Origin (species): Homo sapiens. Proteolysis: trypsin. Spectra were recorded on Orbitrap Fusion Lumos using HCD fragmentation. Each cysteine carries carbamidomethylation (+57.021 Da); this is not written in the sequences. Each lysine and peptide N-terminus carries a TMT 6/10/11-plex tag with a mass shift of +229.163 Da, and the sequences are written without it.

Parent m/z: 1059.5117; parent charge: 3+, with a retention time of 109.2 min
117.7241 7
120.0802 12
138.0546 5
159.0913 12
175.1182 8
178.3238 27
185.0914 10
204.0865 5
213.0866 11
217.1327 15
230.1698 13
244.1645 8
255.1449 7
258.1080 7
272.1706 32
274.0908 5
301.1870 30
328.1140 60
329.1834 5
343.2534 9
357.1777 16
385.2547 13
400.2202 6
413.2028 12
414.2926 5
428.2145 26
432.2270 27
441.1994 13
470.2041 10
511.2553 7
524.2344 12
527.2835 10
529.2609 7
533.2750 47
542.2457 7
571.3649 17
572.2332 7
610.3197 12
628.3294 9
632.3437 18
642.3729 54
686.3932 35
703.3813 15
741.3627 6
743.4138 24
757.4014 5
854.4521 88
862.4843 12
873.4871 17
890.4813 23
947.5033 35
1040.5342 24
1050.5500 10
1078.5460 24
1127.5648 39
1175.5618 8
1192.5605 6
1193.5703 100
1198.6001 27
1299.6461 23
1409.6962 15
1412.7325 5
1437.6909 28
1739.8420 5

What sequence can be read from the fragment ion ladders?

Neutral mass 3175.513 Da (precursor m/z 1059.5117, 3+).

The y-ion series, read from the C-terminus, with a start of 19.018 (water plus a proton):
y1 175.1182: +156.1004 = R
y2 272.1706: +97.0524 = P
y3 385.2547: +113.0841 = L/I
y5 642.3729: +257.1182 = a mass that would fit A + W, or E + Q
y6 757.4014: +115.0285 = D
y7 854.4521: +97.0507 = P
y8 1040.5342: +186.0821 = W
y9 1127.5648: +87.0306 = S
y10 1198.6001: +71.0353 = A
y11 1299.6461: +101.0460 = T
y12 1412.7325: +113.0864 = L/I
y? 1739.8420: +327.1095 = a gap, left open
The last y ion falls 1436.68 short of MH+, which corresponds to a gap, left open

b ladder as read from the N-terminus, with a proton (1.007) as the base:
b1 343.2534: +342.2461 = L/I with the terminal +229.16
b3 571.3649: +228.1115 = a mass that would fit D + L/I, or E + V, or M + P
b4 686.3932: +115.0283 = D
b5 743.4138: +57.0206 = G
b6 890.4813: +147.0675 = F
b7 947.5033: +57.0220 = G
b8 1078.5460: +131.0427 = M
b9 1193.5703: +115.0243 = D
b11 1437.6909: +244.1206 = a mass that would fit F + P, or L/I + M

That gives L(228.1115 Da)DGFGMD(244.1206 Da)(327.1095 Da)LTASWPD(257.1182 Da)LPR; these steps do not settle the rest. L = Leu or Ile.

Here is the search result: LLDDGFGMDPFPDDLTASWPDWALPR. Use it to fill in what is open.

The gap of 228.1115 is LD, calculated 228.111.
The gap of 244.1206 is PF, calculated 244.121.
The gap of 327.1095 is PDD, calculated 327.107.
The gap of 257.1182 is WA, calculated 257.116.
The whole peptide comes to 3175.516 Da, against 3175.513 measured.

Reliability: 0.99
Fragment assignments:
y1	175.1182
y2	272.1706
y3	385.2547
y5	642.3729
y6	757.4014
y7	854.4521
y8	1040.5342
y9	1127.5648
y10	1198.6001
y11	1299.6461
y12	1412.7325
y15	1739.8420
b1	343.2534
b3	571.3649
b4	686.3932
b5	743.4138
b6	890.4813
b7	947.5033
b8	1078.5460
b9	1193.5703
b11	1437.6909
y2-NH3	255.1449
b9-H2O	1175.5618
a6	862.4843
a8	1050.5500
a11	1409.6962
internal DP-CO	185.0914
internal DP	213.0866
internal PDD	328.1140
internal PDDL	441.1994
internal PDWA	470.2041
internal PDDLT	542.2457
internal PFPDD	572.2332
immonium F	120.0802
immonium W	159.0913
tag ion	230.1698